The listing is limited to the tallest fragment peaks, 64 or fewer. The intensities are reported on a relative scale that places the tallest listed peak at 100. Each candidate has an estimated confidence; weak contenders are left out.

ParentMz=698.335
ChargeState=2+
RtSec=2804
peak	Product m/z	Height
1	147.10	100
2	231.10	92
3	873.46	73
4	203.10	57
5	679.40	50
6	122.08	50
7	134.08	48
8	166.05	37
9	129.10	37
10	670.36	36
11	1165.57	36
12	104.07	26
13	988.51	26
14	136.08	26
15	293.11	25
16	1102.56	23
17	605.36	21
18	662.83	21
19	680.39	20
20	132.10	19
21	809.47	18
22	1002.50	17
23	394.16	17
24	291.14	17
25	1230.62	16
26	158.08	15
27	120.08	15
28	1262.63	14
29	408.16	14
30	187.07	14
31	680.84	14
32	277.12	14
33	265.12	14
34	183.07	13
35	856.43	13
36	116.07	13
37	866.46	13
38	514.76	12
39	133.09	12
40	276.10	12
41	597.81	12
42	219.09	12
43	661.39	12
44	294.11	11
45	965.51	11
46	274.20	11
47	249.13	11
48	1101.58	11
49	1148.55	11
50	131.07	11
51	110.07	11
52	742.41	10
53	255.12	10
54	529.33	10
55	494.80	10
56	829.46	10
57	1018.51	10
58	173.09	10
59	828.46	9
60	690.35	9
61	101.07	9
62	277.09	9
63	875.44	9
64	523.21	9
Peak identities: 166.05 y1 +M(ox), 294.11 y2 +Q, 408.16 y3 +N, 873.46 y7, 1002.50 y8 +E, 1165.57 y9 +Y, 231.10 b2 +TE, 394.16 b3 +Y, 523.21 b4 +E, 988.51 b8, 1102.56 b9 +N, 1230.62 b10 +Q, 276.10 y2-H2O, 277.09 y2-NH3, 809.47 y7-CH4SO, 856.43 y7-NH3, 1101.58 y9-CH4SO, 1148.55 y9-NH3, 203.10 a2, 101.07 Imm-Q, 136.08 Imm-Y
Putative peptide: TEYEPRVINQM(ox)
Posterior probability: 99%
Elemental formula: C59H94N16O21S
Bonds covered: 6 of 10
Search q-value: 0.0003
Stretches of unproven order: T1-E2, P5-I8

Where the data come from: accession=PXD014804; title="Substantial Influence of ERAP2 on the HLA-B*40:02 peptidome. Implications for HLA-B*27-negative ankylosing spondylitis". The sample was prepared from Homo sapiens. Conditions of this sample: strain: HMy2.C1R transfected with HLA-B*40:02; material: B lymphoblastoid cells; extract: HLA class I-bound peptides (W6/32 immunoaffinity, acid elution). No protease was added before measurement. Spectra were recorded on Q Exactive using HCD fragmentation.